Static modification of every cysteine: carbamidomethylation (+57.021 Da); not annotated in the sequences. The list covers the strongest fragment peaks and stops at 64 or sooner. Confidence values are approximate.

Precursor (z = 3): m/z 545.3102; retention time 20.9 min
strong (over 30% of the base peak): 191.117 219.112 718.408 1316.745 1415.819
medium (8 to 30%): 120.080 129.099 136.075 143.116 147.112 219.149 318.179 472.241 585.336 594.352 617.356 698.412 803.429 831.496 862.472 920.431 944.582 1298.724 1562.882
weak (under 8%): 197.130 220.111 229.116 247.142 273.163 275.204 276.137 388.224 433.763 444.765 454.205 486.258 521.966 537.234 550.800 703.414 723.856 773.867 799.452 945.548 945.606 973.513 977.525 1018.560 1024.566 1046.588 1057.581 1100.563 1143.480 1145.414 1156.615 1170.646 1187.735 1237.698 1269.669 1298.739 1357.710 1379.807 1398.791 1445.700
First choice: AFVEDKLLTTNAAIK (confident, 99%)
Modified residues: none | Chemical formula: C74H124N18O23 | Mass error: +0.1 ppm | Explained intensity: 74% | Bond coverage: 9 of 14 | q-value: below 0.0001 | Precursor neutral mass: 1632.909 Da | Order not shown by the fragments: D5-K6, T10-I14
Peak assignments:
  147.112 y1 +K
  617.356 y6
  718.408 y7 +T
  831.496 y8 +L
  944.582 y9 +L
  594.352 y11²⁺ +DK
  1316.745 y12 +E
  1415.819 y13 +V
  1562.882 y14 +F
  219.112 b2 +AF
  318.179 b3 +V
  803.429 b7
  585.336 y11-H2O²⁺
  1298.724 y12-H2O
  1398.791 y13-NH3
  550.800 b10-H2O²⁺
  1357.710 b13-NH3
  191.117 a2
  219.149 internal FV-CO
  229.116 internal VE
  247.142 internal FV
  472.241 internal VEDK
  486.258 internal EDKL
  120.080 Imm-F

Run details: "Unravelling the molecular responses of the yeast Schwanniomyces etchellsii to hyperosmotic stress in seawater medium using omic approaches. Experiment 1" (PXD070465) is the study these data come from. The sample: organism: Schwanniomyces etchellsii; strain: CECT 11406; material: yeast cells. Digestion protease: trypsin. The measurements were made on TripleTOF 6600+.